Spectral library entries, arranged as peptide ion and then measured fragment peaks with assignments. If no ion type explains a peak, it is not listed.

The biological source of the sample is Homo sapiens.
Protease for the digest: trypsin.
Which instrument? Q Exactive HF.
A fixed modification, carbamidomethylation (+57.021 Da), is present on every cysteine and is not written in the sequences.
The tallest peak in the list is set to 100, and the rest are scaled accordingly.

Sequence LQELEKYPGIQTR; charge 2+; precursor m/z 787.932
175.119 / 18.3 (y1);
225.124 / 21.9 (b2-NH3);
242.150 / 53.8 (b2);
371.193 / 26.7 (b3);
671.383 / 100.0 (y6);
834.443 / 27.0 (y7);
904.465 / 15.4 (b7);
962.535 / 15.6 (y8)
Reliability: 99%

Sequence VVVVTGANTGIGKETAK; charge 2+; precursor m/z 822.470
129.102 / 11.4 (y1-H2O);
171.149 / 47.8 (a2);
199.144 / 100.0 (b2);
201.122 / 2.5 (y2-NH3);
218.149 / 3.5 (y2);
282.181 / 3.4 (VVT-H2O internal);
298.212 / 78.0 (b3);
300.190 / 9.5 (VVT internal);
319.195 / 4.6 (y3);
369.286 / 4.2 (a4);
397.277 / 11.0 (b4);
399.258 / 3.6 (VVVT internal);
448.237 / 3.8 (y4);
573.808 / 5.3 (y12++);
615.329 / 5.3 (y13-H2O++);
624.334 / 20.2 (y13++);
633.352 / 23.5 (y6);
673.865 / 13.7 (y14++);
723.401 / 12.2 (y15++);
803.456 / 13.6 (y8);
904.506 / 11.7 (y9);
1018.556 / 17.5 (y10);
1089.572 / 8.9 (y11);
1129.571 / 5.3 (y12-NH3);
1146.617 / 43.1 (y12);
1229.638 / 4.5 (y13-H2O);
1230.622 / 4.2 (y13-NH3);
1247.658 / 57.4 (y13);
1346.734 / 20.9 (y14)
Reliability: 99%

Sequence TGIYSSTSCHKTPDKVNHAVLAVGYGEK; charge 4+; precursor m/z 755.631
129.102 / 32.9 (y1-H2O);
130.086 / 15.5 (y1-NH3);
131.082 / 18.5 (a2);
136.076 / 100.0 (immonium Y);
147.113 / 27.5 (y1);
159.076 / 59.6 (b2);
272.160 / 76.6 (b3);
333.177 / 20.4 (y3);
553.262 / 50.5 (y5);
652.330 / 18.8 (y6);
723.364 / 29.3 (y7);
742.914 / 20.6 (y14++);
833.409 / 16.8 (y23+++);
836.447 / 22.5 (y8);
848.953 / 23.7 (y16++);
862.424 / 91.7 (y24+++);
899.471 / 25.2 (y17++);
916.783 / 56.2 (y25+++);
935.518 / 68.4 (y9);
1006.554 / 54.0 (y10)
Reliability: 99%

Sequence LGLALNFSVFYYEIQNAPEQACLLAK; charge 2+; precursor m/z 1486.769
185.129 / 5.1 (LA internal);
218.151 / 12.2 (y2);
227.102 / 4.1 (PE internal);
228.134 / 5.3 (LN internal);
242.150 / 22.9 (IQ internal);
262.118 / 4.6 (NF internal);
284.196 / 18.3 (b3);
299.171 / 5.7 (ALN internal);
327.239 / 14.2 (a4);
331.234 / 16.0 (y3);
355.234 / 29.3 (b4);
375.204 / 4.0 (LNF internal);
387.204 / 4.2 (CLL internal);
426.197 / 13.0 (APEQ internal);
440.321 / 10.2 (a5);
444.320 / 4.8 (y4);
446.238 / 4.1 (ALNF internal);
468.315 / 3.7 (b5);
565.336 / 26.0 (b6-NH3);
586.224 / 5.3 (PEQAC internal);
604.351 / 25.3 (y5);
675.386 / 15.2 (y6);
699.314 / 11.9 (PEQACL internal);
712.402 / 13.6 (b7-NH3);
729.428 / 13.2 (b7);
798.443 / 4.8 (b8-H2O);
803.440 / 13.9 (y7);
897.516 / 12.7 (b9-H2O);
915.528 / 5.2 (b9);
932.481 / 4.2 (y8);
1029.542 / 100.0 (y9);
1100.580 / 30.2 (y10);
1214.624 / 26.0 (y11);
1325.646 / 15.9 (y12-NH3);
1342.667 / 14.3 (y12);
1455.773 / 18.4 (y13);
1584.796 / 14.6 (y14);
1747.841 / 13.0 (y15);
1910.917 / 5.2 (y16);
2057.973 / 11.9 (y17)
Reliability: 99%

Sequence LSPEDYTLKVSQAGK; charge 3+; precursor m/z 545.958
102.055 / 5.6 (immonium E);
129.102 / 100.0 (y1-H2O);
130.086 / 17.8 (y1-NH3);
136.076 / 6.9 (immonium Y);
147.113 / 25.1 (y1);
173.128 / 53.1 (a2);
199.108 / 9.5 (PE-CO internal);
201.124 / 31.9 (b2);
204.134 / 8.2 (y2);
227.103 / 24.1 (PE internal);
275.171 / 11.4 (y3);
342.131 / 31.5 (PED internal);
479.252 / 33.8 (y13+++);
490.261 / 28.4 (y5);
505.190 / 5.9 (PEDY internal);
547.814 / 5.9 (y10++);
589.332 / 38.5 (y6);
605.326 / 11.4 (y11++);
606.238 / 6.8 (PEDYT internal);
660.846 / 9.6 (y12-H2O++);
669.850 / 10.8 (y12++);
717.423 / 27.0 (y7);
718.379 / 22.1 (y13++);
931.549 / 8.9 (y9)
Reliability: 99%